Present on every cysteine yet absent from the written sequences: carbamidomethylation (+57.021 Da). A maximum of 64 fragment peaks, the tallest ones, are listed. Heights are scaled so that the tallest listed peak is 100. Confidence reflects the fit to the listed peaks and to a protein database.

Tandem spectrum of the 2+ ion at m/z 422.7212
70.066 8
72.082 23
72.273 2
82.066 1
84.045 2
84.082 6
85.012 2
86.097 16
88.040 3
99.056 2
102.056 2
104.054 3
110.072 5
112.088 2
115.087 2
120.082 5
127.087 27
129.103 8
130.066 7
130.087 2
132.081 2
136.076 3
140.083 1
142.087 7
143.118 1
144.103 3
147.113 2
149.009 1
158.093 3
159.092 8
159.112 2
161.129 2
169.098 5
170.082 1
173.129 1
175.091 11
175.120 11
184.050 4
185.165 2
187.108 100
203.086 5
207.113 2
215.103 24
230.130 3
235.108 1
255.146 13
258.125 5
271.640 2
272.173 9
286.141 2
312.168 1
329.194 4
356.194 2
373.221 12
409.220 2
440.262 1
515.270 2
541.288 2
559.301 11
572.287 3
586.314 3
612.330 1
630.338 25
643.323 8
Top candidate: DVAWTPR
Estimated probability: 0.99
PTMs: none | Calculated monoisotopic mass: 843.4239 Da | Precursor mass error: +4.7 ppm | Backbone bonds with an ion: 5 of 6 | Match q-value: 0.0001 | Neutral mass: 843.428 Da
Peaks accounted for:
70.07  immonium P
72.08  immonium V
88.04  a1+
112.09  immonium R-NH3
158.09  y1-NH3+
159.09  immonium W
175.12  y1+
187.11  a2+
215.10  b2+
230.13  int(AW-CO)
255.15  y2-NH3+
258.13  int(AW)
271.64  y4-NH3++
272.17  y2+
286.14  b3+
356.19  y3-NH3+
373.22  y3+
541.29  y4-H2O+
559.30  y4+
612.33  y5-H2O+
630.34  y5+

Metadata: Organisms in this study: Candidatus Kuenenia stuttgartensis and Candidatus Brocadia sapporoensis. Sample conditions: material: enrichment culture biomass. Digestion of the proteins employed trypsin. Data were collected with HCD fragmentation on Q Exactive.